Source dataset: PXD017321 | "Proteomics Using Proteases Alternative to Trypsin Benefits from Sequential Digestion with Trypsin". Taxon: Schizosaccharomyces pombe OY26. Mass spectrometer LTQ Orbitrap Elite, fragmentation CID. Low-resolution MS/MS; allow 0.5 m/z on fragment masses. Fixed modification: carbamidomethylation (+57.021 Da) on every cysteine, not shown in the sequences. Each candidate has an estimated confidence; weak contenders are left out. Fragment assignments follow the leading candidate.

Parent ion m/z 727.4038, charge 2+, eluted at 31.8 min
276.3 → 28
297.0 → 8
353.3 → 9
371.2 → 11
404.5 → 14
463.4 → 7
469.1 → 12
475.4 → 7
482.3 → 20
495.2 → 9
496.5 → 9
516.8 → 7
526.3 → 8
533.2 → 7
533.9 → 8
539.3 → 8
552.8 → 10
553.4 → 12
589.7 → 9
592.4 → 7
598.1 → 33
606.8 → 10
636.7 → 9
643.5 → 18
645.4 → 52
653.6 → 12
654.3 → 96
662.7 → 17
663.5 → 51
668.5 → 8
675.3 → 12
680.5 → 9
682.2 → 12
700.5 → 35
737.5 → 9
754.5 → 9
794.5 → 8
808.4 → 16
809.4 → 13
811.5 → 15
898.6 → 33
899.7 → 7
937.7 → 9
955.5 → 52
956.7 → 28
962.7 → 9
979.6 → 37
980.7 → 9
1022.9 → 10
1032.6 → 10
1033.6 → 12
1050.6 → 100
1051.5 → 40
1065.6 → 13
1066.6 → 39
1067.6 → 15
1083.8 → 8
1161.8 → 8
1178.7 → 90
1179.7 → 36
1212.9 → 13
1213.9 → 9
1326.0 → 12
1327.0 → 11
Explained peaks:
ion	m/z
y2 +KE	276.3
y4 +AK	475.4
y6 +PA	643.5
y7 +G	700.5
y9 +PT	898.6
y10 +G	955.5
y11 +Q	1083.8
y12 2+ +E	606.8
y13 2+ +L	663.5
b3 +KLE	371.2
b7	754.5
b8 +G	811.5
b10 +PA	979.6
b11 +A	1050.6
b12 +K	1178.7
y11-H2O	1065.6
y11-NH3	1066.6
y11-H2O 2+	533.2
b3-H2O	353.3
b4-NH3	482.3
b5-NH3	539.3
b7-NH3	737.5
b8-NH3	794.5
b11-H2O	1032.6
b11-NH3	1033.6
b11-H2O 2+	516.8
b12-NH3	1161.8
y9 isotope	899.7
y10 isotope	956.7
b10 isotope	980.7
b11 isotope	1051.5
y11-NH3 isotope	1067.6
b12 isotope	1179.7
Best candidate: KLEQGPTGPAAKKE
Probability: 0.99
Close rivals: -
PTMs: none
Molecular formula: C63H108N18O21
Intensity explained: 62%
Source protein: FK506-binding protein 39 kDa (fkbp39, O74191)
Location: 225-238
Measured neutral mass: 1452.793 Da
Order not shown by the fragments: P6-T7, P9-A10, K13-E14